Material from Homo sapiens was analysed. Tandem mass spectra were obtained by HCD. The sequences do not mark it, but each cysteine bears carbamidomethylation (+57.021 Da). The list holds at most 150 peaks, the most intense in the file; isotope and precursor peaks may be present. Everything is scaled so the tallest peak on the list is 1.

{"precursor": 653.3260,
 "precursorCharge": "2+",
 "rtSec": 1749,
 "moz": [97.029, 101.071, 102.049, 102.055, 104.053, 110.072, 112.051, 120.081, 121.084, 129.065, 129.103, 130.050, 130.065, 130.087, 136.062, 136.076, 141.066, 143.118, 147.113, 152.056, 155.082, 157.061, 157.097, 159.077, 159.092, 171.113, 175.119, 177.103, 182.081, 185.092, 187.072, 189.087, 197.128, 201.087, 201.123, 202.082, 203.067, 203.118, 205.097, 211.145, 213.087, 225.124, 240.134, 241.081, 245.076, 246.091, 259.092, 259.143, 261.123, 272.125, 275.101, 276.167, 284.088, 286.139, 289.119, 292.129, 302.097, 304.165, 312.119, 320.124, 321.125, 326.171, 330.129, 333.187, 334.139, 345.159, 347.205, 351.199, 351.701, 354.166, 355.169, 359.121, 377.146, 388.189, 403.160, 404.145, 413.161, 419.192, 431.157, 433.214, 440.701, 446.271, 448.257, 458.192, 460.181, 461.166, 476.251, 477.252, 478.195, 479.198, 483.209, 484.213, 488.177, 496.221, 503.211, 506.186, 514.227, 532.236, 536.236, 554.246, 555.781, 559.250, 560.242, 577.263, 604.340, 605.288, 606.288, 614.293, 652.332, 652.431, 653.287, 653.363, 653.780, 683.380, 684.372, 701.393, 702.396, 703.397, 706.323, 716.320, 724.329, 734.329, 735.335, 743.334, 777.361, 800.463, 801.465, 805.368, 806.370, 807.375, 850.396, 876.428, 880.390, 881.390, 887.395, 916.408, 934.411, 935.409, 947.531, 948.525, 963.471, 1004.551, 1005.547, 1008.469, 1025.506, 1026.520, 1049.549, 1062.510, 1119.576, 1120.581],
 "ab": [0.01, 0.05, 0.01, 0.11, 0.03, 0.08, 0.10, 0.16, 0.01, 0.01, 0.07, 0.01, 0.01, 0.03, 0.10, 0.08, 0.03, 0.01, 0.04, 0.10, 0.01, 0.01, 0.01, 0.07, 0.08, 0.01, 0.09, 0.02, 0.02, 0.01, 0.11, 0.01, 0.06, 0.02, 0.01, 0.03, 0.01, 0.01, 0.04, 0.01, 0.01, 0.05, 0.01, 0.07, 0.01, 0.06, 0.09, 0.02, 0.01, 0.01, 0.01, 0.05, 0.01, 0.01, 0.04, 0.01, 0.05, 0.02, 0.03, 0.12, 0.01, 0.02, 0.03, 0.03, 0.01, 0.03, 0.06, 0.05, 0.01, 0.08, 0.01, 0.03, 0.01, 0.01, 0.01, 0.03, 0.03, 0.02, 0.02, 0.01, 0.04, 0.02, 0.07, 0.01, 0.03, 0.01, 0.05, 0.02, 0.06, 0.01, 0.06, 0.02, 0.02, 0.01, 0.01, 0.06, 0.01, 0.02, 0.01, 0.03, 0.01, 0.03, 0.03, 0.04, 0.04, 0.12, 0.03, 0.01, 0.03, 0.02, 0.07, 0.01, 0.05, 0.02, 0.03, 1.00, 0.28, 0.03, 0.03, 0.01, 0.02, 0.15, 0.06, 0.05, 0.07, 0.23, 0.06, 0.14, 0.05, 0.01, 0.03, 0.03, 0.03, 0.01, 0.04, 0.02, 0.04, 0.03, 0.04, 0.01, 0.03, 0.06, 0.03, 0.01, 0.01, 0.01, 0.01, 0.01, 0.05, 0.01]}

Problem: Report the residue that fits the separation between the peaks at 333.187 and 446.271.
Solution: The gap comes to 113.084. The residue that fits is leucine or isoleucine (L/I), residue mass 113.084.

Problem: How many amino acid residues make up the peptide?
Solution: It has 13 residues.

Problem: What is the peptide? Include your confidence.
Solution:
#1 GEDGFVPSALGTR (99%)

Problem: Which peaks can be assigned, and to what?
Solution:
* 701.393 = y7+
* 702.396 = y7+ 13C
* 800.463 = y8+
* 120.081 = F immonium
* 320.124 = internal DGF
* 102.055 = E immonium
* 187.072 = b2+
* 175.119 = y1+
* 159.077 = a2+
* 197.128 = internal VP
* 506.186 = b5+
* 1004.551 = y10+
* 478.195 = a5+
* 801.465 = y8+ 13C
* 302.097 = b3+
* 1119.576 = y11+
* 351.199 = y7++
* 276.167 = y2+
* 947.531 = y9+
* 205.097 = internal GF
* 604.340 = y6+
* 703.397 = y7+ 13C2
* 359.121 = b4+
* 333.187 = y3+
* 684.372 = y7-NH3+
* 1005.547 = y10+ 13C
* 488.177 = b5-H2O+
* 446.271 = y4+
* 259.143 = y2-NH3+
* 177.103 = internal GF-CO
* 683.380 = y7-H2O+
* 419.192 = internal DGFV
* 304.165 = internal GFV
* 1120.581 = y11+ 13C
* 284.088 = b3-H2O+
* 143.118 = internal LG-CO
* 948.525 = y9+ 13C
* 321.125 = internal DGF 13C
* 121.084 = F immonium 13C
* 245.076 = internal ED
* 479.198 = a5+ 13C
* 171.113 = internal LG
* 157.097 = internal PS-CO
* 351.701 = y7++ 13C
* 185.092 = internal PS

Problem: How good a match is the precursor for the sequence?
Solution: Theoretical m/z = 653.3253, thus error = +1.0 ppm.